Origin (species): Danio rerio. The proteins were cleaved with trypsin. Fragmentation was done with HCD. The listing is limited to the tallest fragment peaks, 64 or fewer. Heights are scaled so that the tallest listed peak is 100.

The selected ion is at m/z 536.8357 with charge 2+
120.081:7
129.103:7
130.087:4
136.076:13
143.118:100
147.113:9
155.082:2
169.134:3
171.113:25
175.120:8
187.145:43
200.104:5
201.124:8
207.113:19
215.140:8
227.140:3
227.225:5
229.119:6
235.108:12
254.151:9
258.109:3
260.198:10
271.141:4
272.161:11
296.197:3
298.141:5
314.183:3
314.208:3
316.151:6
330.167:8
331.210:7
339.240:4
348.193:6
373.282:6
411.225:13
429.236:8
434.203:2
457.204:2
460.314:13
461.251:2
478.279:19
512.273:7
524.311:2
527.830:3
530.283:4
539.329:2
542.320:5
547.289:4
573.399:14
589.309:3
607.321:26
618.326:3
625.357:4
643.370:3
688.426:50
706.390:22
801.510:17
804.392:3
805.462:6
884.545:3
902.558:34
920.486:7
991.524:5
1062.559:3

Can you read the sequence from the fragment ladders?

The precursor is at m/z 536.8357, its charge is 2+, and its neutral mass is 1071.657 Da.

y series, C-terminal end first, starting from the mass of water plus a proton (19.018):
y1 147.113: +128.095 = K
y2 260.198: +113.085 = L/I
y3 373.282: +113.084 = L/I
y4 460.314: +87.032 = S
y5 573.399: +113.085 = L/I
y6 688.426: +115.027 = D
y7 801.510: +113.084 = L/I
y8 902.558: +101.048 = T
Intact peptide (MH+) less the final y ion: 170.11 = possibly A + V, or G + L/I

b ions, from the N-terminus, starting at a proton (1.007):
b2 171.113: +170.106 = possibly A + V, or G + L/I
b3 272.161: +101.048 = T

From these steps alone: [170.106]TLDLSLLK. Read L as L or I.

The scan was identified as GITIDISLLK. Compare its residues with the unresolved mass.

170.106 = GI (calculated 170.106)
The peptide's calculated mass is 1071.654 Da.

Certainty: very strong
Matched peaks: 129.10 y1-H2O; 130.09 y1-NH3; 143.12 a2; 147.11 y1; 171.11 b2; 187.15 internal IT-CO; 201.12 internal IS; 215.14 internal IT; 229.12 internal ID; 254.15 b3-H2O; 260.20 y2; 272.16 b3; 296.20 internal ISL-H2O; 298.14 internal DIS-H2O; 314.21 internal ISL; 316.15 internal DIS; 330.17 internal TID; 373.28 y3; 429.24 internal IDIS; 460.31 y4; 527.83 prec-H2O++; 573.40 y5; 688.43 y6; 801.51 y7; 884.55 y8-H2O; 902.56 y8
Likely also present: AYLAGAAADVVEFGVR, 3+, precursor 536.95. Ions: 175.12 y1; 235.11 b2; 331.21 y3; 348.19 b3; 478.28 y4; 547.29 b6; 607.32 y5; 618.33 b7; 706.39 y6; 804.39 b9; 805.46 y7; 920.49 y8; 991.52 y9; 1062.56 y10